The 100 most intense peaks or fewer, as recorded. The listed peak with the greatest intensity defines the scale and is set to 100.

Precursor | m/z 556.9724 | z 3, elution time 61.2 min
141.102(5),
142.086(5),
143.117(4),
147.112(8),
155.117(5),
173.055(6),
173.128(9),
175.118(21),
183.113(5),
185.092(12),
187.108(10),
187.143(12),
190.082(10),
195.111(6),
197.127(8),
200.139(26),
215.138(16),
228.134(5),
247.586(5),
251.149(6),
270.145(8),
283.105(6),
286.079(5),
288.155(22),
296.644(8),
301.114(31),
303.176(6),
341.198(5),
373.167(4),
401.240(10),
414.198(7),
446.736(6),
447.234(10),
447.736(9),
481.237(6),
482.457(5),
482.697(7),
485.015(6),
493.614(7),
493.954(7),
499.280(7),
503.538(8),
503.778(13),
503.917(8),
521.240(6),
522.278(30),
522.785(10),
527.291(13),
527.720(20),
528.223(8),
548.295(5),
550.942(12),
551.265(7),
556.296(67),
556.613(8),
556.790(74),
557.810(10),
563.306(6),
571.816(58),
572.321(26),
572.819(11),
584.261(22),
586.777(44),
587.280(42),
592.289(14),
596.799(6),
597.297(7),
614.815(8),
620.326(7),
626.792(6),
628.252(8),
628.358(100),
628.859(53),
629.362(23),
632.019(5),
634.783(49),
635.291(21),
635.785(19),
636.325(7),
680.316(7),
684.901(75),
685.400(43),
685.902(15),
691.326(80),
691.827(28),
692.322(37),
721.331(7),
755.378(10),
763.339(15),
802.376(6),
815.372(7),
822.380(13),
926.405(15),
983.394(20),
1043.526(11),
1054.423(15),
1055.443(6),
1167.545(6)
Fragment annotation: 175.12 is y1 +R; 522.28 is y8++; 571.82 is y9++ +V; 628.36 is y10++ +I; 684.90 is y11++ +I; 173.06 is b2 +DG; 301.11 is b3 +Q; 414.20 is b4 +I; 563.31 is y9-NH3++; 283.11 is b3-H2O; 572.32 is y9++ M+1; 572.82 is y9++ M+2; 628.86 is y10++ M+1; 629.36 is y10++ M+2; 685.40 is y11++ M+1; 685.90 is y11++ M+2
Interpretation: DGQIIVSRPNDLK[+58.0055]R
Match confidence: very low
Neutral mass: 1667.895 Da

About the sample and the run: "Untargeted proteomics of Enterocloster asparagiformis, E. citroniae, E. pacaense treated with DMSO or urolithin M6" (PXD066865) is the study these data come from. The sample: material: cell lysate; treatment: vehicle (DMSO); time: 4 h. Protease for the digest: trypsin. Measurements were performed with Orbitrap Fusion as the instrument.